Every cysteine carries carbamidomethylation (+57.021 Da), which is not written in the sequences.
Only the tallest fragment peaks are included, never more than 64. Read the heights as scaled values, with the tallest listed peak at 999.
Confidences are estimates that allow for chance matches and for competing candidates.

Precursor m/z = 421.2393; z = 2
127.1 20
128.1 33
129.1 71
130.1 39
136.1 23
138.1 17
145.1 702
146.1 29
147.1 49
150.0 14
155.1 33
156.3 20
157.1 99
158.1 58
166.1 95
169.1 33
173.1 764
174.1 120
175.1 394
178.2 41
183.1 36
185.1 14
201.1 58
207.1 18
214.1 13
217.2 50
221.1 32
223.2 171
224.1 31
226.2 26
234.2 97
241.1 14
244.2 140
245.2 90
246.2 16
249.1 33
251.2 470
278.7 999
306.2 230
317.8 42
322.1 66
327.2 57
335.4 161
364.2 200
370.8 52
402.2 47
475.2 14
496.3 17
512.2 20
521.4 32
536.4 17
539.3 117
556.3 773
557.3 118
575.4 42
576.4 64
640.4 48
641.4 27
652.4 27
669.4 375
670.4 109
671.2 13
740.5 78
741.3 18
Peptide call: TALHLMR
Assignment confidence: very strong, 99%
Modifications: none
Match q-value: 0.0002
Species: Mycolicibacterium smegmatis
Observed mass: 840.464 Da
Order not fixed by the main ion series: H4-L5
Marked peaks: 175.1 y1 | 306.2 y2 | 556.3 y4 | 278.7 y4^2 | 669.4 y5 | 335.4 y5^2 | 740.5 y6 | 370.8 y6^2 | 173.1 b2 | 536.4 b5 | 157.1 y1-H2O | 402.2 y3-NH3 | 539.3 y4-NH3 | 652.4 y5-NH3 | 155.1 b2-H2O | 145.1 a2 | 557.3 y4 13C | 670.4 y5 13C | 741.3 y6 13C

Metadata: Source species: Mycolicibacterium smegmatis. Recorded for this sample: material: whole cells; medium: Middlebrook 7H9; time: mid-exponential phase (OD600 0.8); genotype: nagA deletion mutant. The proteins had been digested by trypsin. Acquired on Orbitrap Fusion. The fragment scans are low resolution (about ±0.5 m/z).